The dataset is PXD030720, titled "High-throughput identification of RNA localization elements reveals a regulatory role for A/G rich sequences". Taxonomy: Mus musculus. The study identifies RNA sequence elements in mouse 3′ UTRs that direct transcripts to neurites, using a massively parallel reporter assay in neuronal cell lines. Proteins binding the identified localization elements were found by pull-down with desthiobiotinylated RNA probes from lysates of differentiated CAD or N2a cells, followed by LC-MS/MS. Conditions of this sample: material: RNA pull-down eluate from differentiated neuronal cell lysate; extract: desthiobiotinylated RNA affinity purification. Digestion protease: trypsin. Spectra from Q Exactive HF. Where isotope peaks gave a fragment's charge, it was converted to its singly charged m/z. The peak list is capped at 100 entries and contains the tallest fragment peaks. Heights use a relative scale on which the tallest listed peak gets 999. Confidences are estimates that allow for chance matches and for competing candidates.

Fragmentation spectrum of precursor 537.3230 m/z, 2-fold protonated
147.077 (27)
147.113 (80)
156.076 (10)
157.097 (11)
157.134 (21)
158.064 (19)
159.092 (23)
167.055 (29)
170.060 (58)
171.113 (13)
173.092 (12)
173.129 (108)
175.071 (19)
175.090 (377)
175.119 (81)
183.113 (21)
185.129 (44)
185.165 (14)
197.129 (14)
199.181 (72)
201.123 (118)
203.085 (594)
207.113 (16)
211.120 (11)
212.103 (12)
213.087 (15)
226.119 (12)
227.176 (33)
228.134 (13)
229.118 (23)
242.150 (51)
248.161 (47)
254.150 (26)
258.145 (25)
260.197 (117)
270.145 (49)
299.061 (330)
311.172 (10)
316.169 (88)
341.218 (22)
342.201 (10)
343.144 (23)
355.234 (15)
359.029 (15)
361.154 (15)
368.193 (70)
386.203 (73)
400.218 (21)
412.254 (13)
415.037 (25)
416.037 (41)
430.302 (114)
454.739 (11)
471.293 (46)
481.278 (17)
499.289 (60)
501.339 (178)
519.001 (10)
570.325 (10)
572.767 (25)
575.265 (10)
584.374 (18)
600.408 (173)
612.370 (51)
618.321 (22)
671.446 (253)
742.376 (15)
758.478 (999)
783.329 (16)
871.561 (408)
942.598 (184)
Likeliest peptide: MAISAVAGILK (firm, 99%)
PTMs: none
Molecular formula: C48H88N12O13S
Precursor mass error: -0.0 ppm
Share of listed intensity explained: 73%
Backbone bonds with an ion: 9 of 10
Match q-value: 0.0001
Source protein: Proteasome activator complex subunit 4 (Psme4, Q5SSW2)
Location: 1203-1213
Stretches of unproven order: G8-I9
Identified fragments:
147.113  y1
157.134  internal-AI-CO
171.113  internal-AV
173.129  internal-IS-CO
175.090  a2
183.113  internal-IS-H2O
185.129  internal-AI
199.181  internal-IL-CO
201.123  internal-IS
203.085  b2
227.176  internal-IL
228.134  internal-VAG
242.150  internal-AVA
258.145  internal-SAV
260.197  y2
316.169  b3
341.218  internal-VAGI
355.234  internal-AGIL
430.302  y4
501.339  y5
600.408  y6
671.446  y7
758.478  y8
871.561  y9
942.598  y10